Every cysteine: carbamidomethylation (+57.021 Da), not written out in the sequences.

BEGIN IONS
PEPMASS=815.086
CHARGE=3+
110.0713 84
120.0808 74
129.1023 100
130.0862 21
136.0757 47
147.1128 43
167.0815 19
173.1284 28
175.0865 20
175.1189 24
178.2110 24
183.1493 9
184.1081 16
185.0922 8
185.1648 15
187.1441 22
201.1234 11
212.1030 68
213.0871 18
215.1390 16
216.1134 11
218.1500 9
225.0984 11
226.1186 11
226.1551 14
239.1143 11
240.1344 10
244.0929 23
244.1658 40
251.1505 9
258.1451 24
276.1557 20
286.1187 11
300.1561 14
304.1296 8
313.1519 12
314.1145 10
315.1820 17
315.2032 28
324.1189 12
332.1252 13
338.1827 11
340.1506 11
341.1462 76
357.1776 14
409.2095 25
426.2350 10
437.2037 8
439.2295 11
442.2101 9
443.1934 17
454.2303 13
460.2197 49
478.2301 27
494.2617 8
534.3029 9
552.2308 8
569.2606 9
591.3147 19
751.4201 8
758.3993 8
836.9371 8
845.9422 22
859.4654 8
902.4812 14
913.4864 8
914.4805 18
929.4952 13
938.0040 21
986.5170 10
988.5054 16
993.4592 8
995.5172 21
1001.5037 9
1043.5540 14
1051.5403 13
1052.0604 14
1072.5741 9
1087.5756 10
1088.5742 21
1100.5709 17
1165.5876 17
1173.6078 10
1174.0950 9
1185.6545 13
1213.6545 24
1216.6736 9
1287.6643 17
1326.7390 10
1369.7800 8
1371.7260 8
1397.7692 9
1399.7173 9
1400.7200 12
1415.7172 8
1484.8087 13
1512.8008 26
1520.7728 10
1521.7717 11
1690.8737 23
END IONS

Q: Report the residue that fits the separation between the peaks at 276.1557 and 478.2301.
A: Gap: 202.0744 | Match: tryptophan (W) with oxidation | Residue mass: 202.0742

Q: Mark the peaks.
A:
ion	m/z
y(1)	147.1128
y(2)	276.1557
y(3)	478.2301
y(4)	591.3147
y(12)	1520.7728
y(14)	1690.8737
y(14) 2+	845.9422
y(15) 2+	902.4812
y(16) 2+	938.0040
y(17) 2+	995.5172
y(18) 2+	1052.0604
y(20) 2+	1173.6078
b(2)	212.1030
b(3)	341.1462
b(4)	454.2303
b(5)	569.2606
y(1)-H2O	129.1023
y(1)-NH3	130.0862
y(2)-H2O	258.1451
y(3)-H2O	460.2197
y(10)-H2O	1287.6643
y(14)-H2O 2+	836.9371
y(16)-NH3 2+	929.4952
y(17)-H2O 2+	986.5170
y(18)-NH3 2+	1043.5540
b(3)-NH3	324.1189
b(4)-NH3	437.2037
b(5)-NH3	552.2308
a(2)	184.1081
a(3)	313.1519
a(4)	426.2350
internal-IDA	300.1561
internal-NEI	357.1776
y(20) 2+ iso1	1174.0950
y(12) iso1	1521.7717

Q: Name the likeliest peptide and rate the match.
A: PNEIDAIGITNQRETTVIW[Oxidation]EK
Estimated confidence: 99%